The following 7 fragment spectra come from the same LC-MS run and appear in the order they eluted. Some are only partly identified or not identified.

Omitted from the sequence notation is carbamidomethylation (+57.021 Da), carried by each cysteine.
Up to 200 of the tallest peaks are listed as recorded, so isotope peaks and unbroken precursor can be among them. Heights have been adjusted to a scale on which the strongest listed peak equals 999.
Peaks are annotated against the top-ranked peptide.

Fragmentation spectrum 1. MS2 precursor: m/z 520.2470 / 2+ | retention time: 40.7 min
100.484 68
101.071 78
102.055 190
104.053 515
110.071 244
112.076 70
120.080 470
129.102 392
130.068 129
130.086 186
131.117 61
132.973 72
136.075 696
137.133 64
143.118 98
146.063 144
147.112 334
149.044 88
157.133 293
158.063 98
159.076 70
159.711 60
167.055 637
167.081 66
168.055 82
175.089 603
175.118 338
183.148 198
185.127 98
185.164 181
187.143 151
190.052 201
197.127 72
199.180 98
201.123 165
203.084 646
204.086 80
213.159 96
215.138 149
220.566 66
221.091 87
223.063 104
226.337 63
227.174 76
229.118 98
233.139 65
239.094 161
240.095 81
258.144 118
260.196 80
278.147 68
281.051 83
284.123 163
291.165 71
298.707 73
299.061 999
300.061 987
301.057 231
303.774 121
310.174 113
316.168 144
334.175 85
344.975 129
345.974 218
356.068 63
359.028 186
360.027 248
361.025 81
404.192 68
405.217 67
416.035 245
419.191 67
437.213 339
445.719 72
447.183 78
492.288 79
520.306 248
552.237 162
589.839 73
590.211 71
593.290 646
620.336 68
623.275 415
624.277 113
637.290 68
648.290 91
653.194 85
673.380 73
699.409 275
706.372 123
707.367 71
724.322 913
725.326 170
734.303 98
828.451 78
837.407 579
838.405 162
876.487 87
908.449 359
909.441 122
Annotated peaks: 104.053: Imm-M; 120.080: Imm-F; 175.089: a2; 175.118: y1; 203.084: b2; 204.086: b2 iso1; 316.168: b3; 437.213: y3; 445.719: y8-H2O^2; 552.237: y4; 623.275: y5; 624.277: y5 iso1; 724.322: y6; 725.326: y6 iso1; 837.407: y7; 838.405: y7 iso1; 908.449: y8
Hits:
* MALTADFDR: 99%
Bonds covered: 7 of 8

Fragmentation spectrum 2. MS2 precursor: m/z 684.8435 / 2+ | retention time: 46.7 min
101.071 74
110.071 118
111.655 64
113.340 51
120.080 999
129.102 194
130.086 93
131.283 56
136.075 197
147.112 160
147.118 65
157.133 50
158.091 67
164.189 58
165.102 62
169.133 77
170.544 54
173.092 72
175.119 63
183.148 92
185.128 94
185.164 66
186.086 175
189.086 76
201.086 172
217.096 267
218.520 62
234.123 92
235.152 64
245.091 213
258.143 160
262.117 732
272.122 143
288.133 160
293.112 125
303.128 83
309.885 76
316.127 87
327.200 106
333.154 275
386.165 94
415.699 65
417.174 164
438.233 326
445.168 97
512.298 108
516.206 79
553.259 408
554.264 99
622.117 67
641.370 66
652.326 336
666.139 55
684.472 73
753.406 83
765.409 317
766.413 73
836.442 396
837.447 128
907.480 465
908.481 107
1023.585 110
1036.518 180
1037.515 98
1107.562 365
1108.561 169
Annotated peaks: 101.071: Imm-Q; 120.080: Imm-F; 129.102: y1-H2O; 130.086: y1-NH3; 136.075: Imm-Y; 147.112: y1; 157.133: internal-AL-CO; 158.091: internal-NA-CO; 173.092: internal-AE-CO; 185.128: internal-AL; 186.086: internal-NA; 201.086: internal-AE; 234.123: a2; 245.091: b2-NH3; 258.143: y2-NH3; 262.117: b2; 272.122: internal-AEA; 316.127: b3-NH3; 333.154: b3; 386.165: internal-NAEA; 438.233: y3; 445.168: b4-NH3; 516.206: b5-NH3; 553.259: y4; 554.264: y4 iso1; 652.326: y5; 765.409: y6; 766.413: y6 iso1; 836.442: y7; 837.447: y7 iso1; 907.480: y8; 908.481: y8 iso1; 1036.518: y9; 1037.515: y9 iso1; 1107.562: y10; 1108.561: y10 iso1
Hits:
* FNAEAALVDYQK: 99%
Bonds covered: 9 of 11

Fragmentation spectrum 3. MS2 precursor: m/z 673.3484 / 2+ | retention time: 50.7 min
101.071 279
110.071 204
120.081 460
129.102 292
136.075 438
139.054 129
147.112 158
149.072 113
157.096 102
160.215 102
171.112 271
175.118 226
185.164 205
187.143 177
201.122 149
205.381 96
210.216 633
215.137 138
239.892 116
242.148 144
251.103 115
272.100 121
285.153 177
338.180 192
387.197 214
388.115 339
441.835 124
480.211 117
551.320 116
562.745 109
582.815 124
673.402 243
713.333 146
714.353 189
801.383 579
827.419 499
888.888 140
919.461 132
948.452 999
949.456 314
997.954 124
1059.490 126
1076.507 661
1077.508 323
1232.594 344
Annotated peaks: 101.071: Imm-Q; 120.081: Imm-F; 129.102: internal-GV-CO; 136.075: Imm-Y; 157.096: internal-GV; 171.112: b2; 175.118: y1; 285.153: internal-GVQ; 338.180: y2; 714.353: y5; 801.383: y6; 948.452: y7; 949.456: y7 iso1; 1059.490: y8-NH3; 1076.507: y8; 1077.508: y8 iso1; 1232.594: y10
Hits:
* IGVQFSNYVYR: 99%
Bonds covered: 8 of 10

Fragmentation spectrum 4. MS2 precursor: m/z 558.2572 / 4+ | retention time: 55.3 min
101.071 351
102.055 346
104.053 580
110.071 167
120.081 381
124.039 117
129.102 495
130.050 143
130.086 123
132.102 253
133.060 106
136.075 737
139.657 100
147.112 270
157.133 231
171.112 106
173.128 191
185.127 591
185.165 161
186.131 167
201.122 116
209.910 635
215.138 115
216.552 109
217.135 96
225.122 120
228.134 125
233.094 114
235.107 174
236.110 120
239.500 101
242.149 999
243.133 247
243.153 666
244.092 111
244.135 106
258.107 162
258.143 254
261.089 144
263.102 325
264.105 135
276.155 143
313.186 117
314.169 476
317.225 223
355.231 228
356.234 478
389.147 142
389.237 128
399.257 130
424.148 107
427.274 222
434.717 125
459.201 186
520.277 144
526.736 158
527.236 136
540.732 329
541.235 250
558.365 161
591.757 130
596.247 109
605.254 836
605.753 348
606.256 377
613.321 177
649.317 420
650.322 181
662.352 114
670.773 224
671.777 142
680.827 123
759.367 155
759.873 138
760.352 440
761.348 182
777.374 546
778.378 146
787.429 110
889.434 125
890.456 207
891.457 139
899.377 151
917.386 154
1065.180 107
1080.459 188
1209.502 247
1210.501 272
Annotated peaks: 101.071: Imm-Q; 102.055: Imm-E; 104.053: Imm-M; 110.071: Imm-H; 129.102: y1-H2O; 130.086: y1-NH3; 136.075: Imm-Y; 147.112: y1; 258.143: b2; 276.155: y2; 389.147: internal-QEM; 389.237: y3; 424.148: internal-YEM; 459.201: b7^2; 520.277: y4; 540.732: b8^2; 541.235: b8^2 iso1; 596.247: b9-H2O^2; 605.254: b9^2; 605.753: b9^2 iso1; 606.256: b9^2 iso2; 649.317: y5; 650.322: y5 iso1; 670.773: b10^2; 759.367: y6-H2O; 760.352: y6-NH3; 777.374: y6; 778.378: y6 iso1; 890.456: y7; 891.457: y7 iso1; 899.377: b7-H2O; 917.386: b7; 1080.459: b8; 1209.502: b9; 1210.501: b9 iso1
Hits:
* KEEHYTEYEMIQEMIEK: 99%
Bonds covered: 11 of 16

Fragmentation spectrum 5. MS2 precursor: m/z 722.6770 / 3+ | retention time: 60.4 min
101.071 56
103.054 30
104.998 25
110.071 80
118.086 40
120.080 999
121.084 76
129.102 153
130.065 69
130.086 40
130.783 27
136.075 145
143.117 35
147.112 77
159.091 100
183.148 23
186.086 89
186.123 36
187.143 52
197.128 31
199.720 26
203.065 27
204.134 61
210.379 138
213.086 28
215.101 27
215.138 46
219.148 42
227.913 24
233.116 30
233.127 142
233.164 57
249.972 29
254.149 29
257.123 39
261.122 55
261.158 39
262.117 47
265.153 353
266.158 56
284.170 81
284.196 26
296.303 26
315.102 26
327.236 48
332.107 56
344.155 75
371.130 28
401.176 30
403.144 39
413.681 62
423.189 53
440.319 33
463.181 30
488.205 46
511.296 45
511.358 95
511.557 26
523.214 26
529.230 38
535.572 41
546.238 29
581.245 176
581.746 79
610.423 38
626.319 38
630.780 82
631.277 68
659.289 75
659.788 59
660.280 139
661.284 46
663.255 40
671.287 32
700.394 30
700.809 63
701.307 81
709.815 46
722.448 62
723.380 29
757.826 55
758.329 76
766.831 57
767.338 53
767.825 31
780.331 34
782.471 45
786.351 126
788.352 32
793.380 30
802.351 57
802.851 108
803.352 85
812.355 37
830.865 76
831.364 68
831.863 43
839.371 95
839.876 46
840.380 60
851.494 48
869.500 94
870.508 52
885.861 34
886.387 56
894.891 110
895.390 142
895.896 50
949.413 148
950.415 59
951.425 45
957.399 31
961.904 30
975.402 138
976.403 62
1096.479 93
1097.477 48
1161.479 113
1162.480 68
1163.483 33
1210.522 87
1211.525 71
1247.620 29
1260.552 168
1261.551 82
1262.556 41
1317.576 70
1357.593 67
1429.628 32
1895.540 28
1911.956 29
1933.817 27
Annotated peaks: 101.071: Imm-Q; 110.071: Imm-H; 118.086: y1; 120.080: Imm-F; 121.084: Imm-F iso1; 159.091: Imm-W; 186.086: internal-NA; 233.164: internal-IF-CO; 257.123: internal-AGQ; 261.158: internal-IF; 265.153: y2; 266.158: y2 iso1; 344.155: internal-GTNA; 413.681: b8-H2O^2; 488.205: b9^2; 546.238: b5; 581.245: b10^2; 581.746: b10^2 iso1; 630.780: b11^2; 631.277: b11^2 iso1; 659.289: b12^2; 659.788: b12^2 iso1; 660.280: b6; 661.284: b6 iso1; 700.809: b13-H2O^2; 701.307: b13-H2O^2 iso1; 709.815: b13^2; 757.826: b14-H2O^2; 758.329: b14-H2O^2 iso1; 766.831: b14^2; 767.338: b14^2 iso1; 802.351: b15^2; 802.851: b15^2 iso1; 803.352: b15^2 iso2; 830.865: b16^2; 831.364: b16^2 iso1; 831.863: b16^2 iso2; 894.891: b17^2; 895.390: b17^2 iso1; 895.896: b17^2 iso2; 957.399: b9-H2O; 975.402: b9; 976.403: b9 iso1; 1161.479: b10; 1162.480: b10 iso1; 1163.483: b10 iso2; 1260.552: b11; 1261.551: b11 iso1; 1262.556: b11 iso2; 1317.576: b12
Hits:
* DGVHHNPSMWVGTNAGQIFV: 99%
Bonds covered: 13 of 19

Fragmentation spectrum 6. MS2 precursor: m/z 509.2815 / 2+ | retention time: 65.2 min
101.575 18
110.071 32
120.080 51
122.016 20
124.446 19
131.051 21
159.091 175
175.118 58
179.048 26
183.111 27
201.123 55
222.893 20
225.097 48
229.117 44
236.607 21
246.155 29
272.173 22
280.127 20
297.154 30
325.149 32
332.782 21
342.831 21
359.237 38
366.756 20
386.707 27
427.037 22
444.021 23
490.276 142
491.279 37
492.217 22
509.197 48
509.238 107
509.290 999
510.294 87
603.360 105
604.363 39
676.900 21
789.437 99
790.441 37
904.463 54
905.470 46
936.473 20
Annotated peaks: 159.091: Imm-W; 175.118: y1; 201.123: a2; 229.117: b2; 246.155: y2; 359.237: y3; 386.707: y6-NH3^2; 490.276: y4; 491.279: y4 iso1; 603.360: y5; 604.363: y5 iso1; 789.437: y6; 790.441: y6 iso1; 904.463: y7; 905.470: y7 iso1
Hits:
* LDWLMIAR: 99%
Bonds covered: 7 of 7

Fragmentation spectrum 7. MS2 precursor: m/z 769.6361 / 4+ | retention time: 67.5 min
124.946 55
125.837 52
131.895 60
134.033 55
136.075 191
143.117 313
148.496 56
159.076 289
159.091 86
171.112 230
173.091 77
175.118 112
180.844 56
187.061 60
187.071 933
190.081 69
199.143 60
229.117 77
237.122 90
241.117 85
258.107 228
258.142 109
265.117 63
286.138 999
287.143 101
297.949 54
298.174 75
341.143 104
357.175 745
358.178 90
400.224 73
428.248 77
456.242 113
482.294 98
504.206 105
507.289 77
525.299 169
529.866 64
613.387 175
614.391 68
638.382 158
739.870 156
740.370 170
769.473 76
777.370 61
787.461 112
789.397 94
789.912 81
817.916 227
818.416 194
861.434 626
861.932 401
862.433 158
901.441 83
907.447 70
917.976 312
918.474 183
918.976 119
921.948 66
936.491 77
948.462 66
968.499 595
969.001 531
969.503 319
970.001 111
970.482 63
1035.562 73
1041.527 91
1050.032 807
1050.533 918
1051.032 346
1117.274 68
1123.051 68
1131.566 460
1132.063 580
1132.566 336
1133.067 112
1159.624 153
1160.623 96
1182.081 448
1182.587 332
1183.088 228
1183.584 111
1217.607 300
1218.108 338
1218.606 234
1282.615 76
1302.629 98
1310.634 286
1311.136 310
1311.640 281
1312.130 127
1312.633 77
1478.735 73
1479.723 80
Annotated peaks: 136.075: Imm-Y; 143.117: internal-AV-CO; 159.076: a2; 171.112: internal-AV; 173.091: internal-AT; 175.118: y1; 187.071: b2; 237.122: internal-TY-CO; 258.107: internal-GEA; 258.142: a3; 265.117: internal-TY; 286.138: b3; 287.143: b3 iso1; 357.175: b4; 358.178: b4 iso1; 428.248: a5; 456.242: b5; 739.870: y12^2; 740.370: y12^2 iso1; 787.461: y6; 817.916: y14^2; 818.416: y14^2 iso1; 861.434: y15^2; 861.932: y15^2 iso1; 862.433: y15^2 iso2; 917.976: y16^2; 918.474: y16^2 iso1; 918.976: y16^2 iso2; 968.499: y17^2; 969.001: y17^2 iso1; 969.503: y17^2 iso2; 970.001: y17^2 iso3; 1050.032: y18^2; 1050.533: y18^2 iso1; 1051.032: y18^2 iso2; 1123.051: y19-NH3^2; 1131.566: y19^2; 1132.063: y19^2 iso1; 1132.566: y19^2 iso2; 1133.067: y19^2 iso3; 1159.624: y9; 1160.623: y9 iso1; 1182.081: y20^2; 1182.587: y20^2 iso1; 1183.088: y20^2 iso2; 1183.584: y20^2 iso3; 1217.607: y21^2; 1218.108: y21^2 iso1; 1218.606: y21^2 iso2; 1310.634: y23^2; 1311.136: y23^2 iso1; 1311.640: y23^2 iso2; 1312.130: y23^2 iso3; 1478.735: y12
Hits:
* DAVAVGEATYYTLSGVGFDKEDKED[+14.0157]LIR: 45%
* DAVAVGEATYYTLSGVGFDKEDKE[+14.0157]DLIR: 30%
* DAVAVGEATYYTLSGVGFDKEDK[+14.0157]EDLIR: 10%
The site of the modification is ambiguous.

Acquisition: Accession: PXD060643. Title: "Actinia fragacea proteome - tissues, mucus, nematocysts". Source species: Actinia fragacea. Sample details: extract: SDT buffer protein extract, trypsin digest. Proteolysis was carried out with trypsin. For these measurements the instrument was Q Exactive HF.